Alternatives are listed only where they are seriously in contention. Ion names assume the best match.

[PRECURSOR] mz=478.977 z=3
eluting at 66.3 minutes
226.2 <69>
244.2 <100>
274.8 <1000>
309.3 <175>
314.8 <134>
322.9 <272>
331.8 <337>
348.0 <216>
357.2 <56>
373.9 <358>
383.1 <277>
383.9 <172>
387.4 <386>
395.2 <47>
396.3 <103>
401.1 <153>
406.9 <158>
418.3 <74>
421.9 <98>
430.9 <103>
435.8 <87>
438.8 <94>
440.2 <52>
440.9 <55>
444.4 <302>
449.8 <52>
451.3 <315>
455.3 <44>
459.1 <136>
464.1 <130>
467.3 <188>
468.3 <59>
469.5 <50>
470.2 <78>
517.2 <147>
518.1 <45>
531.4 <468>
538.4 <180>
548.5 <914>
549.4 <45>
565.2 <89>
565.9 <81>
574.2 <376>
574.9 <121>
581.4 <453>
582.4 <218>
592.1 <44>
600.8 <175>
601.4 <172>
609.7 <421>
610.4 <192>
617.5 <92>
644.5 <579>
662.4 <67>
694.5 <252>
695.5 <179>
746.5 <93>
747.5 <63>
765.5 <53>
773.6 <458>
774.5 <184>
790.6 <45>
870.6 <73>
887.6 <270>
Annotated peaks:
y(1) 451.3
y(1)++ 226.2
y(2) 548.5
y(2)++ 274.8
y(3) 662.4
y(3)++ 331.8
y(4)++ 396.3
b(1) 418.3
b(2) 531.4
b(3) 644.5
b(4) 773.6
b(4)++ 387.4
b(5) 887.6
b(5)++ 444.4
b(5)-NH3 870.6
y(2) 13C 549.4
b(4) 13C 774.5
Candidates: {"[TMTpro]-LLLENPK[TMTpro]": "60%", "[TMTpro]-ILIENPK[TMTpro]": "40%"}
These differ only by I and L, which have the same mass.

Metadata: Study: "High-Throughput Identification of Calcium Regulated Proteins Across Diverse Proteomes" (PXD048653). The sample derives from Homo sapiens. HEK293T lysate mixed with EGTA, CaCl2, MgCl2 or both, heated 42-62 °C, soluble fraction collected; reduced, alkylated, SP3 cleanup, LysC/trypsin digestion, TMTpro labelling, fractionation; Orbitrap Eclipse LC-MS/MS. Recorded for this sample: strain: HEK293T; material: cell lysate, soluble fraction after heating; treatment: thermal gradient 42-62 °C (PISA); fraction: 2. Peptides were produced with trypsin as the protease. Instrument: Orbitrap Eclipse; fragmentation: CID. MS2 resolution: low (0.5 m/z tolerance).